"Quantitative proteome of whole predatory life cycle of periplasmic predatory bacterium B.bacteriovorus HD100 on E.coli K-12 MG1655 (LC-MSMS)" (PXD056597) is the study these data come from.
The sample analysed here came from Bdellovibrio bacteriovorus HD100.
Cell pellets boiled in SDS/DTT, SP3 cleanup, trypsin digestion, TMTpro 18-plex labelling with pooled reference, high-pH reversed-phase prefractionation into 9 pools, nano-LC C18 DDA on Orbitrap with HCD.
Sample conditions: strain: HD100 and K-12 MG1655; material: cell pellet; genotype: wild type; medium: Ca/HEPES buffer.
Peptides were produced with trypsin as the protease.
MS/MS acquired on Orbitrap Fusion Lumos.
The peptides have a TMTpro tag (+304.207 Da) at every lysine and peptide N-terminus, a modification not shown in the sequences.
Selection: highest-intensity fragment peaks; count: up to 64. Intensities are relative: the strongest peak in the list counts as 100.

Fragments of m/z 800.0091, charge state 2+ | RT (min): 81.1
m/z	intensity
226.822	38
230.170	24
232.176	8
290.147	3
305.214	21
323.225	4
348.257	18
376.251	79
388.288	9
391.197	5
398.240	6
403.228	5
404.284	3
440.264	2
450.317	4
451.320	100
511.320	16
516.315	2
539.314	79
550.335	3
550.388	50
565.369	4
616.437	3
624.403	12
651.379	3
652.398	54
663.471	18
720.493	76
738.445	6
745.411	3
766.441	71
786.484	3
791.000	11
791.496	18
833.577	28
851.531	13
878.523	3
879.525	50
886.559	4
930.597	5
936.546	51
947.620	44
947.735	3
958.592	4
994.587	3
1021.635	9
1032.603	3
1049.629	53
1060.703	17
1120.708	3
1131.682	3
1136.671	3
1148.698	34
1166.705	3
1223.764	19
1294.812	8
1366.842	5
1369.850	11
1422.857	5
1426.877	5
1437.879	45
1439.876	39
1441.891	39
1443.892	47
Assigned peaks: 305.21 = tag ion, 348.26 = a1, 376.25 = b1, 391.20 = int. YIN, 398.24 = int. INLG, 451.32 = y1, 511.32 = a2, 539.31 = b2, 550.39 = y2, 624.40 = a3, 652.40 = b3, 663.47 = y3, 720.49 = y4, 738.45 = a4, 766.44 = b4, 791.00 = prec-18^2, 791.50 = prec-17^2, 833.58 = y5, 851.53 = a5, 879.53 = b5, 930.60 = y6-17, 936.55 = b6, 947.62 = y6, 1021.64 = a7, 1032.60 = b7-17, 1049.63 = b7, 1060.70 = y7, 1120.71 = a8, 1131.68 = b8-17, 1148.70 = b8, 1223.76 = y8
Proposed sequence: AYINLGLVK (prob. 99%)
Mods: only the fixed ones | Elemental formula: C63[13C]14H129N13[15N]4O18 | Cleavages seen: 8 of 8 | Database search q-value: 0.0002 | Measured neutral mass: 1598.004 Da